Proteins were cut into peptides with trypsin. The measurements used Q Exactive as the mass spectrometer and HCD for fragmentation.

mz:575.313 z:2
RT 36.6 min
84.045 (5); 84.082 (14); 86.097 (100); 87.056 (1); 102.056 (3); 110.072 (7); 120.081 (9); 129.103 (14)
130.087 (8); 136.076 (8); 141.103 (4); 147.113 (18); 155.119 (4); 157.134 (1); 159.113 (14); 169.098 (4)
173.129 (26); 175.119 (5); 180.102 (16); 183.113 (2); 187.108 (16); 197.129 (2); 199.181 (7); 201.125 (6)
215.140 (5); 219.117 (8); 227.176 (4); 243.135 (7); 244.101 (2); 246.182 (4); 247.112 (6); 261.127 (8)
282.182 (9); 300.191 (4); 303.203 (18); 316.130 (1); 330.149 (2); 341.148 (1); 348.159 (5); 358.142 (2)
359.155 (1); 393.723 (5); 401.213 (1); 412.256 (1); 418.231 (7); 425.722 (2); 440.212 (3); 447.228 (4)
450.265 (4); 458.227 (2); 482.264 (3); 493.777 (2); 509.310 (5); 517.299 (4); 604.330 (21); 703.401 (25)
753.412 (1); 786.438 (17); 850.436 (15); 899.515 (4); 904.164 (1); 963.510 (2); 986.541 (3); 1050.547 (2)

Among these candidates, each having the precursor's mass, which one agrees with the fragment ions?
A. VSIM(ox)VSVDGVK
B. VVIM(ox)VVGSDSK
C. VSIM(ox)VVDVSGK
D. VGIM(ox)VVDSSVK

Which one? A, VSIM(ox)VSVDGVK. Compare the matched b and y ions: 14 for A, 3 for B, 11 for C and 3 for D.

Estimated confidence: secure
Assignments: 84.082 (K-NH3 immonium); 86.097 (L/I immonium); 129.103 (y1-H2O); 130.087 (y1-NH3); 147.113 (y1); 159.113 (a2); 169.098 (b2-H2O); 173.129 (int. SI-CO); 183.113 (int. SI-H2O); 187.108 (b2); 201.125 (int. SI); 219.117 (int. M(ox)V-CO); 246.182 (y2); 247.112 (int. M(ox)V); 261.127 (int. IM(ox)); 282.182 (b3-H2O); 300.191 (b3); 303.203 (y3); 330.149 (int. SIM(ox)-H2O); 348.159 (int. SIM(ox)); 359.155 (int. SVDG); 393.723 (y8-CH4SO++); 418.231 (y4); 425.722 (y8++); 447.228 (b4); 450.265 (y9-CH4SO++); 482.264 (y9++); 517.299 (y5); 604.330 (y6); 703.401 (y7); 786.438 (y8-CH4SO); 850.436 (y8); 1050.547 (y10)